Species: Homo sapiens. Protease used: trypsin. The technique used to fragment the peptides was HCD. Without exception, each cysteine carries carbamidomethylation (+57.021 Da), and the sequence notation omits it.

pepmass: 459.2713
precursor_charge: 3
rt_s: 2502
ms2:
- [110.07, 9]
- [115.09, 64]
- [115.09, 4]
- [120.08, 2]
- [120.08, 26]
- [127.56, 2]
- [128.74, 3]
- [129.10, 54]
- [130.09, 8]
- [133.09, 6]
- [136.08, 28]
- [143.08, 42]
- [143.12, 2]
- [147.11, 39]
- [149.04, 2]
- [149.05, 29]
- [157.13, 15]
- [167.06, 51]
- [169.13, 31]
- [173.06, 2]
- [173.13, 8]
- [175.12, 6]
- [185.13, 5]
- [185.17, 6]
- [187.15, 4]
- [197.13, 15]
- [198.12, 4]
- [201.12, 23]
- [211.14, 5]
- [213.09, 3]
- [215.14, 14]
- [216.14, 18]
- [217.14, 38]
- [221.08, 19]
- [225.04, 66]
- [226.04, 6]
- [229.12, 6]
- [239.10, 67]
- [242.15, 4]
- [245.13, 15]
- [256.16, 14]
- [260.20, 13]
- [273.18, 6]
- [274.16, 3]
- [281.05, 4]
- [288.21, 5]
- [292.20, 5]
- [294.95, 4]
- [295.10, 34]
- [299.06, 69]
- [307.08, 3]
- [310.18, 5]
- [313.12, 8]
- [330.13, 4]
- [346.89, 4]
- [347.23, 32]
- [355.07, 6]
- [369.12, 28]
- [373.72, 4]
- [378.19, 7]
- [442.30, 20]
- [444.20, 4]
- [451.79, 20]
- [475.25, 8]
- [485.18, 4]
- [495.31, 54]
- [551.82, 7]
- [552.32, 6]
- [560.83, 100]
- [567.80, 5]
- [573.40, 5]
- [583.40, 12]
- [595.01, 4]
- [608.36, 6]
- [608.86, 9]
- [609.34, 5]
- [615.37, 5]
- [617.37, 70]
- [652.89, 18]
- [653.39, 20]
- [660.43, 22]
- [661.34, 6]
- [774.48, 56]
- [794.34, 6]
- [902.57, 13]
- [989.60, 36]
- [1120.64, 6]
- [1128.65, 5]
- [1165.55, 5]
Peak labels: {"y1 +K": 147.11, "y2 +L": 260.20, "y3 +S": 347.23, "y5 +LL": 573.40, "y6 +S": 660.43, "y7 +N": 774.48, "y8 +K": 902.57, "y8^2+": 451.79, "y9 +S": 989.60, "y9^2+": 495.31, "y10 +M": 1120.64, "y10^2+": 560.83, "y11^2+ +L": 617.37, "y12^2+ +A": 652.89, "b2 +AA": 143.08, "b3 +L": 256.16, "y1-H2O": 129.10, "y1-NH3": 130.09, "y10-H2O^2+": 551.82, "y10-NH3^2+": 552.32, "y11-H2O^2+": 608.36, "a2": 115.09, "internal AL-CO": 157.13, "internal SL-CO": 173.13, "internal AL": 185.13, "internal SK-H2O": 198.12, "internal SL": 201.12, "internal SK": 216.14, "internal LM-CO": 217.14, "internal LM": 245.13, "y11-H2O^2+ isotope": 608.86, "y12^2+ isotope": 653.39}
Rank 1: AALMSKNSLLSLK - near certain, 99%
Formula: C60H110N16O18S
Error: +1.2 ppm
Share of listed intensity explained: 54%
Bond coverage: 11 of 12
Order not shown by the fragments: none